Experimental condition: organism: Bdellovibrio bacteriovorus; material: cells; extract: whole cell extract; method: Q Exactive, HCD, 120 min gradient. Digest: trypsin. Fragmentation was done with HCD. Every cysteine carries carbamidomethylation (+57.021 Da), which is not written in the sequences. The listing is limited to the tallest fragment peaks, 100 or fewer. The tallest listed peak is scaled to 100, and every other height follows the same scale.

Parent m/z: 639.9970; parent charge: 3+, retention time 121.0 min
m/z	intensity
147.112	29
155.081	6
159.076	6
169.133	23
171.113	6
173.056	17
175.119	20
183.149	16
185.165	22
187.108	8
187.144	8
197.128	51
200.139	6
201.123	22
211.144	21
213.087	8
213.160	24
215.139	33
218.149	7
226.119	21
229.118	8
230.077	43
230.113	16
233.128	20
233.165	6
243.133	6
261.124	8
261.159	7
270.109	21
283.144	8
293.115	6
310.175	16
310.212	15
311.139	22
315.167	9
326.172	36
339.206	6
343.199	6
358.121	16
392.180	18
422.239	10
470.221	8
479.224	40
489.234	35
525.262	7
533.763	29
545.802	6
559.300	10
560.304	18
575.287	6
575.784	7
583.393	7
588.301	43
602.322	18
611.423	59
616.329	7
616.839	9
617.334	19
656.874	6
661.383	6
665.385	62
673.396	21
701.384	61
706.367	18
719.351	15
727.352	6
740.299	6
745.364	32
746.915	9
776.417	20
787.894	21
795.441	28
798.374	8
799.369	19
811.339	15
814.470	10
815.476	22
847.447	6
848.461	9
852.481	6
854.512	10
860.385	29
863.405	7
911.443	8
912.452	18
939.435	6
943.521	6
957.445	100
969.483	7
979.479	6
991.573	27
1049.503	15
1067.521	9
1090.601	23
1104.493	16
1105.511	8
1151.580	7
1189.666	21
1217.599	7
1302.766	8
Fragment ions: y1 +K at 147.112 | y2 +A at 218.149 | y4 +GF at 422.239 | y5 +H at 559.300 | y6 +G at 616.329 | y7 +E at 745.364 | y8 +D at 860.385 | y9 +P at 957.445 | y9^2 at 479.224 | y10 +F at 1104.493 | y11 +L at 1217.599 | b2 +IP at 211.144 | b3 +V at 310.212 | b5 +EY at 602.322 | b6 +V at 701.384 | b7 +L at 814.470 | y2-H2O at 200.139 | y2-NH3 at 201.123 | y7-H2O at 727.352 | y9-H2O at 939.435 | y9-H2O^2 at 470.221 | b8-H2O at 943.521 | a2 at 183.149 | int. PVE at 326.172 | int. VEY at 392.180 | int. PVEY at 489.234 | int. PVEYV at 588.301
Peptide call: IPVEYVLFPDEGHGFAK (0.99)
Modified residues: none
Elemental formula: C92H132N20O25
Calculated monoisotopic mass: 1916.9672 Da
Explained intensity: 35%
Bond coverage: 13 of 16
Taxon: Bdellovibrio bacteriovorus
Neutral mass: 1916.969 Da
Stretches of unproven order: I1-P2, E4-Y5, G14-F15